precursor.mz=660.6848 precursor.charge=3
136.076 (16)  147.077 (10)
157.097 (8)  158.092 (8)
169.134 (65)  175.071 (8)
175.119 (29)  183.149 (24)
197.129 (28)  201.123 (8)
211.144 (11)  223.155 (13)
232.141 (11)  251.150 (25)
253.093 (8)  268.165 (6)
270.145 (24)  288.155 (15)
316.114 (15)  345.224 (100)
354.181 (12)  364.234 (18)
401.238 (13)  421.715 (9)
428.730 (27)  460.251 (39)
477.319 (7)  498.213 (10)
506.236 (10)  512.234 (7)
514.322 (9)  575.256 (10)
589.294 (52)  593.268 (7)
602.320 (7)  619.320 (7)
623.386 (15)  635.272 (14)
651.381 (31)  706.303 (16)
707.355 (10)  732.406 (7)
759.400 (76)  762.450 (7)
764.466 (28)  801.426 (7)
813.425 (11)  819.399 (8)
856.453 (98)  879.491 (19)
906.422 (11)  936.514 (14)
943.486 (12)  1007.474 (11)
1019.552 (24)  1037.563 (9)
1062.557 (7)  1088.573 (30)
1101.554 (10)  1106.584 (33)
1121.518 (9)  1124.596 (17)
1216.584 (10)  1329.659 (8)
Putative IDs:
- SSLLLHIDGTSPVAEDIGR - 0.99
Modifications: none
Monoisotopic mass: 1979.0324 Da
Error: +0.1 ppm
Cleavages seen: 16 of 18
Residues whose order the peaks leave open: V13-A14
Peak identities: 147.077 = a2, 158.092 = y1-17, 169.134 = internal-PV-28, 175.071 = b2, 175.119 = y1, 197.129 = internal-PV, 201.123 = internal-SL, 223.155 = internal-LH-28, 232.141 = y2, 251.150 = internal-LH, 268.165 = internal-PVA, 270.145 = b3-18, 288.155 = b3, 316.114 = internal-AED, 345.224 = y3, 364.234 = internal-LLH, 401.238 = b4, 428.730 = y8^2+, 460.251 = y4, 477.319 = internal-LLLH, 512.234 = internal-PVAED, 514.322 = b5, 589.294 = y5, 602.320 = b12-18^2+, 623.386 = a6, 651.381 = b6, 759.400 = y7, 764.466 = b7, 856.453 = y8, 879.491 = b8, 936.514 = b9, 943.486 = y9, 1019.552 = b10-18, 1037.563 = b10, 1101.554 = y11, 1106.584 = b11-18, 1124.596 = b11, 1216.584 = y12, 1329.659 = y13

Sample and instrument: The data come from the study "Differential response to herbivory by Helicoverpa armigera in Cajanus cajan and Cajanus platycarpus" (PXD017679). The sample material stems from Cajanus cajan. Leaf proteomes of pod borer susceptible Cajanus cajan and resistant wild relative Cajanus platycarpus are compared after Helicoverpa armigera herbivory. The design likely includes control and herbivore-fed leaves at time points such as 96 h. Sample conditions: material: leaf. Cleavage enzyme: trypsin. These spectra were measured on Q Exactive HF.